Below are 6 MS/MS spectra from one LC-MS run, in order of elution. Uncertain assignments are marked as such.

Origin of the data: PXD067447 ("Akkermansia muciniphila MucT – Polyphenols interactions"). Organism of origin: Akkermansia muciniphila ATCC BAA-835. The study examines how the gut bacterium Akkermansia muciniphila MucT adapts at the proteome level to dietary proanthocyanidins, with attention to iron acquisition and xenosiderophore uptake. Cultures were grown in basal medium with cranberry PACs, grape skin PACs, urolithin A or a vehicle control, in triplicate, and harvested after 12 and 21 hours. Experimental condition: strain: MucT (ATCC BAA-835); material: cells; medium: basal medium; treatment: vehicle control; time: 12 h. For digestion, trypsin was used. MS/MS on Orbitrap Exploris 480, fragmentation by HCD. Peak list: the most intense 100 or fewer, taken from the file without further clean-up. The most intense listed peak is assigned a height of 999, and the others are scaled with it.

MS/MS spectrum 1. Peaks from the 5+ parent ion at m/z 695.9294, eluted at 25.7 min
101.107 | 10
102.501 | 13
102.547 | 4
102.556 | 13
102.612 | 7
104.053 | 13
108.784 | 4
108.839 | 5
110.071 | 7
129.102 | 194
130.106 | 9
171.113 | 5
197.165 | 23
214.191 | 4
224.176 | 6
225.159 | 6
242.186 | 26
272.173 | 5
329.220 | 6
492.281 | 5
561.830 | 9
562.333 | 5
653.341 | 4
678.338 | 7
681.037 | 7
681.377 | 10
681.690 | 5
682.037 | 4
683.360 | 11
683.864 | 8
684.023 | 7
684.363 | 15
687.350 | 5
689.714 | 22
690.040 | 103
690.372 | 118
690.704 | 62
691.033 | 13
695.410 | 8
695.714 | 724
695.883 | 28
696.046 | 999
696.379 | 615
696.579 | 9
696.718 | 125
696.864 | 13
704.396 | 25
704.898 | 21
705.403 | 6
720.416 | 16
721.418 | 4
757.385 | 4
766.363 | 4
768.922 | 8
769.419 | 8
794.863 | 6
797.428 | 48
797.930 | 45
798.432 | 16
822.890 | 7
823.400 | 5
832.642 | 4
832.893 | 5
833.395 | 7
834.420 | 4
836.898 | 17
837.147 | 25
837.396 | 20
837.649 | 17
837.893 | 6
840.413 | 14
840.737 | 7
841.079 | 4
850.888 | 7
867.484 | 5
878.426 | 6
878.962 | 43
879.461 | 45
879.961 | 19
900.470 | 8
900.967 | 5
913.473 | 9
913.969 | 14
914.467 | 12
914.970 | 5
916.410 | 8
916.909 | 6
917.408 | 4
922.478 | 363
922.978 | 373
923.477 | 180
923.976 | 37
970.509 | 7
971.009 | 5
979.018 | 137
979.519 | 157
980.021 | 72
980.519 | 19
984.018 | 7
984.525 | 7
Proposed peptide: MGLYDRAMVKDNHLMTDGNTEHLQEC[+71.0371]INR 35%
Fragment assignments: 101.107 [imm. K], 104.053 [imm. M], 110.071 [imm. H], 766.363 [b13++], 833.395 [y6], 850.888 [y14++], 916.410 [y15++], 916.909 [y15++ iso1], 917.408 [y15++ iso2]

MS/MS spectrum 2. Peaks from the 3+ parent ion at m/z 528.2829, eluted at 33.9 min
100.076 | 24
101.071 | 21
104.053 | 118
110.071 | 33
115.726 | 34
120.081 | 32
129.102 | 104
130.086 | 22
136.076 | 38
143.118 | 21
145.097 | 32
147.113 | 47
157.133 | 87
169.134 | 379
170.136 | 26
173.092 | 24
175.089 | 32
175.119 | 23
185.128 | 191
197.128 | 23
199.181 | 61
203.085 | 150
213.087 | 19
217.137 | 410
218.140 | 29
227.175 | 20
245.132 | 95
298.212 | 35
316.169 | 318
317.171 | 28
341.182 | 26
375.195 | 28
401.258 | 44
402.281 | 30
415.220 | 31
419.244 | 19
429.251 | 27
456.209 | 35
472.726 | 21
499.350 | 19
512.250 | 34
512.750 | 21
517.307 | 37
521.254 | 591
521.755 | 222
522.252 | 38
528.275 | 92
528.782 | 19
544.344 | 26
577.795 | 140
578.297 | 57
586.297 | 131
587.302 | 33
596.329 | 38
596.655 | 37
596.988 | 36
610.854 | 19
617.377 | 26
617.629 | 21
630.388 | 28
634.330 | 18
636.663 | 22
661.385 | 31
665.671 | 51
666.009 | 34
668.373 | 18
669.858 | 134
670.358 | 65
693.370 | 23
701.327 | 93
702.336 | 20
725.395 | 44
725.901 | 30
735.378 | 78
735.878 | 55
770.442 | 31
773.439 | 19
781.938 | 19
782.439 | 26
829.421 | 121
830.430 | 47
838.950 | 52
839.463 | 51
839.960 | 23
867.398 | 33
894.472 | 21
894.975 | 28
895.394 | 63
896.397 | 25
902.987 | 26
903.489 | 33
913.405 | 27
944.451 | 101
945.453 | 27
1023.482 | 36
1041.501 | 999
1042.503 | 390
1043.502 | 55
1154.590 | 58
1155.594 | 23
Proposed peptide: IMALIPDKDWN[-17.0265]GVK 70%
Fragment assignments: 104.053 [imm. M], 129.102 [y1-H2O], 130.086 [y1-NH3], 147.113 [y1], 157.133 [internal-AL-CO], 175.089 [internal-MA-CO], 185.128 [internal-AL], 199.181 [internal-LI-CO], 203.085 [internal-MA], 213.087 [internal-PD], 217.137 [a2], 218.140 [a2 iso1], 227.175 [internal-LI], 245.132 [b2], 298.212 [internal-ALI], 316.169 [b3], 317.171 [b3 iso1], 341.182 [internal-PDK], 401.258 [a4], 429.251 [b4], 456.209 [internal-PDKD], 472.726 [y8++], 512.250 [y9-H2O++], 512.750 [y9-H2O++ iso1], 521.254 [y9++], 521.755 [y9++ iso1], 577.795 [y10++], 578.297 [y10++ iso1], 586.297 [y5], 587.302 [y5 iso1], 669.858 [y12++], 670.358 [y12++ iso1], 701.327 [y6], 702.336 [y6 iso1], 735.378 [y13++], 735.878 [y13++ iso1], 829.421 [y7], 830.430 [y7 iso1], 944.451 [y8], 945.453 [y8 iso1], 1023.482 [y9-H2O], 1041.501 [y9], 1042.503 [y9 iso1], 1043.502 [y9 iso2], 1154.590 [y10], 1155.594 [y10 iso1]

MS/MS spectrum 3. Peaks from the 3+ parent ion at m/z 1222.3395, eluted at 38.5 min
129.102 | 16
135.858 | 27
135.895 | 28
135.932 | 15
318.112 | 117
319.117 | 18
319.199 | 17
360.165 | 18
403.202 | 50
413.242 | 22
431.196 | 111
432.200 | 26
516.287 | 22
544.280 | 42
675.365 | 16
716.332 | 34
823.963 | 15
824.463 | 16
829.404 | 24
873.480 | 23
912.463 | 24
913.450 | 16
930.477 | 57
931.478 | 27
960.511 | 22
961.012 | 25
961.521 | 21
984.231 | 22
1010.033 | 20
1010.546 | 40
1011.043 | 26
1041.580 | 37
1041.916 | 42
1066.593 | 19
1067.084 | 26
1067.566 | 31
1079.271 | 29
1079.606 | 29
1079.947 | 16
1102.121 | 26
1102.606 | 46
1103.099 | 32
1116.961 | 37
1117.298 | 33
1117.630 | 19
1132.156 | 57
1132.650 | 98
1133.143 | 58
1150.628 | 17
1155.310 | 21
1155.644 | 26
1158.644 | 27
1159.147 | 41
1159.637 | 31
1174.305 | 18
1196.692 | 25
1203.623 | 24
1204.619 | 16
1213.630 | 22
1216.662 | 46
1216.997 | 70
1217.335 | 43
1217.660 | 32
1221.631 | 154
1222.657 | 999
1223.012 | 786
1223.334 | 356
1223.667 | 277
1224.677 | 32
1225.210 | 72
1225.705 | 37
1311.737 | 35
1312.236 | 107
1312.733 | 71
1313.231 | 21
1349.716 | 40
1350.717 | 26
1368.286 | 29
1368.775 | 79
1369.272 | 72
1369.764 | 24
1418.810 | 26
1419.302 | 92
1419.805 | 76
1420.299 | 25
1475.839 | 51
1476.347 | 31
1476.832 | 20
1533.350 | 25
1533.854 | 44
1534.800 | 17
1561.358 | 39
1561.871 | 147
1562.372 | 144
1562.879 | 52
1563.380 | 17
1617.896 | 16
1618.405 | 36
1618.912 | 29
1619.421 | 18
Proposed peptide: AMDLIGDLTLC[+71.0371]GKPILGHVIAIKPGHGPNTELTAK 75%
Fragment assignments: 129.102 [y1-H2O], 318.112 [b3], 319.117 [b3 iso1], 319.199 [y3], 403.202 [a4], 431.196 [b4], 432.200 [b4 iso1], 516.287 [a5], 544.280 [b5], 675.365 [y13++], 716.332 [b7], 823.963 [y16++], 824.463 [y16++ iso1], 829.404 [b8], 873.480 [y8], 912.463 [b9-H2O], 913.450 [y9-NH3], 930.477 [b9], 931.478 [b9 iso1], 960.511 [b18++], 961.012 [b18++ iso1], 961.521 [b18++ iso2], 1010.033 [b19++], 1066.593 [b20++], 1067.566 [y10], 1102.121 [b21++], 1132.156 [y22++], 1132.650 [y22++ iso1], 1133.143 [y22++ iso2], 1158.644 [b22++], 1159.147 [b22++ iso1], 1203.623 [y12-H2O], 1204.619 [y12-H2O iso1], 1216.662 [p-NH3+++], 1216.997 [p-NH3+++ iso1], 1217.335 [p-NH3+++ iso2], 1217.660 [p-NH3+++ iso3], 1311.737 [y25++], 1349.716 [y13], 1350.717 [y13 iso1], 1368.286 [y26++], 1418.810 [y27++], 1561.358 [y30++], 1617.896 [y31++], 1618.405 [y31++ iso1], 1618.912 [y31++ iso2], 1619.421 [y31++ iso3]

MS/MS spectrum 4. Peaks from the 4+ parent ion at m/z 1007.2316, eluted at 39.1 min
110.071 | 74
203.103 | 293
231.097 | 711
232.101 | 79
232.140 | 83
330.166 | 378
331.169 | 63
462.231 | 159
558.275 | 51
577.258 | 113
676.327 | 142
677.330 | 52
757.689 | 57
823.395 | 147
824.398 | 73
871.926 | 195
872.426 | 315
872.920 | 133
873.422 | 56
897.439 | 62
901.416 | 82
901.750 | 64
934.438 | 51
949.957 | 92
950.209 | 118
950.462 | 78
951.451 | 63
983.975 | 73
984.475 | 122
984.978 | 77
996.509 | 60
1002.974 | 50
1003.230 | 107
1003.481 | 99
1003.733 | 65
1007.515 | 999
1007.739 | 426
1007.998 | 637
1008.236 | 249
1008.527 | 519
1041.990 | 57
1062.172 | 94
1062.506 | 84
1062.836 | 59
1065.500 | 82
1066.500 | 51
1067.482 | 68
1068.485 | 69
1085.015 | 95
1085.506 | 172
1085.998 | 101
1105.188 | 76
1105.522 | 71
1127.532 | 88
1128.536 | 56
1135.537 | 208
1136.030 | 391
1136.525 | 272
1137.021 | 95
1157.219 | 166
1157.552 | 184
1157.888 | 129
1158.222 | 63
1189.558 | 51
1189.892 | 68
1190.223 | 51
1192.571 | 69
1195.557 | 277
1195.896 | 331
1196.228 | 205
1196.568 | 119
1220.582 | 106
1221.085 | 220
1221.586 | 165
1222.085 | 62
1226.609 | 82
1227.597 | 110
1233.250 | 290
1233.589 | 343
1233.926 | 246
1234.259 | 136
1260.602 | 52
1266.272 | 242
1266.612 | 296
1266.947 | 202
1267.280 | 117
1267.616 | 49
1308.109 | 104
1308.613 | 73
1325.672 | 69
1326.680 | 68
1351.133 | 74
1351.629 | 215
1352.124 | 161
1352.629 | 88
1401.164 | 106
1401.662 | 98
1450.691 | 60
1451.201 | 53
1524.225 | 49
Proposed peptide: TEVIDGVEHFVVSC[+71.0371]GITSDSHPFFTGKNQFVDTEGR 90%
Mods: propionamide on C14
Elemental formula: C177H265N47O59S
Protein match: 50S ribosomal protein L31 (Amuc_1430, B2UKX9)
Fragment assignments: 110.071 [imm. H], 203.103 [a2], 231.097 [b2], 232.101 [b2 iso1], 232.140 [y2], 330.166 [b3], 331.169 [b3 iso1], 462.231 [y4], 558.275 [b5], 577.258 [y5], 676.327 [y6], 677.330 [y6 iso1], 823.395 [y7], 824.398 [y7 iso1], 871.926 [y15++], 872.426 [y15++ iso1], 934.438 [y8-NH3], 951.451 [y8], 983.975 [y17++], 984.475 [y17++ iso1], 984.978 [y17++ iso2], 1002.974 [p-NH3++++], 1003.230 [p-NH3++++ iso1], 1003.481 [p-NH3++++ iso2], 1003.733 [p-NH3++++ iso3], 1065.500 [y9], 1066.500 [y9 iso1], 1085.015 [y19++], 1127.532 [b10], 1128.536 [b10 iso1], 1135.537 [y20++], 1136.030 [y20++ iso1], 1136.525 [y20++ iso2], 1137.021 [y20++ iso3], 1220.582 [y22++], 1221.085 [y22++ iso1], 1221.586 [y22++ iso2], 1222.085 [y22++ iso3], 1226.609 [b11], 1325.672 [b12], 1326.680 [b12 iso1], 1351.133 [y24++], 1351.629 [y24++ iso1], 1352.124 [y24++ iso2], 1352.629 [y24++ iso3]

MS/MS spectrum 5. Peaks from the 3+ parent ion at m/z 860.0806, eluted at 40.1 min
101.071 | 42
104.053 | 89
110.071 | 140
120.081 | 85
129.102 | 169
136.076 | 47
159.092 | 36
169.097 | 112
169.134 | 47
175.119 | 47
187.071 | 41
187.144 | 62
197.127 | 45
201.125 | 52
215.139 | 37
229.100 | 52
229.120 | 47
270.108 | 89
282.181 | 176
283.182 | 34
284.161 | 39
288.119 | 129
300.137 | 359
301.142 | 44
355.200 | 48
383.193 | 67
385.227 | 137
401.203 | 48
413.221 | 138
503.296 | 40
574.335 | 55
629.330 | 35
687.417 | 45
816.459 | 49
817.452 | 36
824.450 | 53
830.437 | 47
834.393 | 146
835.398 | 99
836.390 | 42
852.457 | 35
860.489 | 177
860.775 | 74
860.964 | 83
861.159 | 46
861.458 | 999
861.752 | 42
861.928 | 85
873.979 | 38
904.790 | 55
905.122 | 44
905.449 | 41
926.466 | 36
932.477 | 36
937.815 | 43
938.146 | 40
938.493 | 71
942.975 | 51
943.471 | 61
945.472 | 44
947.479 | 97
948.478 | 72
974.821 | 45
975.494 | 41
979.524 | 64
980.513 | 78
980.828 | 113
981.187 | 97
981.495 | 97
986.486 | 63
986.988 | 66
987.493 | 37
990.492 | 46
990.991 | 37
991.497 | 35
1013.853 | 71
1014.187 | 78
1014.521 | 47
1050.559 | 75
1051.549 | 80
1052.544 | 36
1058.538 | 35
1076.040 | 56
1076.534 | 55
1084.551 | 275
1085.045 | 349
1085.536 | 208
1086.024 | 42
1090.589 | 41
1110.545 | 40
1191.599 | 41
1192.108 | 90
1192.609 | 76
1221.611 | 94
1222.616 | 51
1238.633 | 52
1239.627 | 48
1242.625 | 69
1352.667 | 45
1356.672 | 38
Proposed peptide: KQDVVMADQAPYDGLLGWEC[+71.0371]IR 35%
Fragment assignments: 101.071 [imm. Q], 104.053 [imm. M], 120.081 [b2-H2O++], 136.076 [imm. Y], 159.092 [imm. W], 175.119 [y1], 834.393 [y6], 835.398 [y6 iso1], 947.479 [y7], 948.478 [y7 iso1]

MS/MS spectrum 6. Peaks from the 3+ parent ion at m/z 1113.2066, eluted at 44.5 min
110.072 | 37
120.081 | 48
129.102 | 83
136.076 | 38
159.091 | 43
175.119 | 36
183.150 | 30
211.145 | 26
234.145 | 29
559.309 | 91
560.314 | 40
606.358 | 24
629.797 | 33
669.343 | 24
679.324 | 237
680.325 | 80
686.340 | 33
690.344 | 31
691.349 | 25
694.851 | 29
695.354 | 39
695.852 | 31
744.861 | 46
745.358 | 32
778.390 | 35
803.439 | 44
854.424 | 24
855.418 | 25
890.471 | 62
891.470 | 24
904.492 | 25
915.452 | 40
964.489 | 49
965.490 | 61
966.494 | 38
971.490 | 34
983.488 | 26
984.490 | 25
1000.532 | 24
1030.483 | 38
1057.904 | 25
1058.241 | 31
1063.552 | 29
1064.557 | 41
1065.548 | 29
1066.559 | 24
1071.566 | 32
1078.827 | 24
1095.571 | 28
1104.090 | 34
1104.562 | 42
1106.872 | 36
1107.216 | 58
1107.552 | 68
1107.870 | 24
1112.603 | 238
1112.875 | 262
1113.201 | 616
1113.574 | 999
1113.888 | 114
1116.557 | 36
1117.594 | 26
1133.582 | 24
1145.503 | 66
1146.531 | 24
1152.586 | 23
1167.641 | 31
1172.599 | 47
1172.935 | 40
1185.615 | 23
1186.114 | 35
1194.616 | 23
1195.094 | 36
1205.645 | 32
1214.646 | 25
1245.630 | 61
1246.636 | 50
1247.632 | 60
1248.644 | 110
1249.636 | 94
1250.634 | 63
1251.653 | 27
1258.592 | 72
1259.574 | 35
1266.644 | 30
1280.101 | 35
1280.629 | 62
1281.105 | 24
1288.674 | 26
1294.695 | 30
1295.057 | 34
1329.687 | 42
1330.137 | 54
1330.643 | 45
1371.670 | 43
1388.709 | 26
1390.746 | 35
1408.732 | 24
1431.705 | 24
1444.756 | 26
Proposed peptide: AIRELGYSPEEWGVSGYAILDDHVPFMER with an M+1 precursor 99%
Mods: none
Elemental formula: C151H222N38O46S
Protein match: Peptidase M28 (Amuc_0134, B2ULT4)
Fragment assignments: 110.072 [imm. H], 120.081 [imm. F], 136.076 [imm. Y], 159.091 [imm. W], 175.119 [y1], 629.797 [y10++], 679.324 [y5], 680.325 [y5 iso1], 686.340 [y11++], 744.861 [b13++], 745.358 [b13++ iso1], 778.390 [y6], 803.439 [b7], 890.471 [b8], 891.470 [b8 iso1], 915.452 [y7], 1030.483 [y8], 1106.872 [p-H2O+++], 1107.216 [p-H2O+++ iso1], 1107.552 [p-H2O+++ iso2], 1112.875 [p+++], 1113.201 [p+++ iso1], 1116.557 [b10], 1145.503 [y9], 1258.592 [y10], 1280.101 [b23++], 1371.670 [y11], 1431.705 [b12]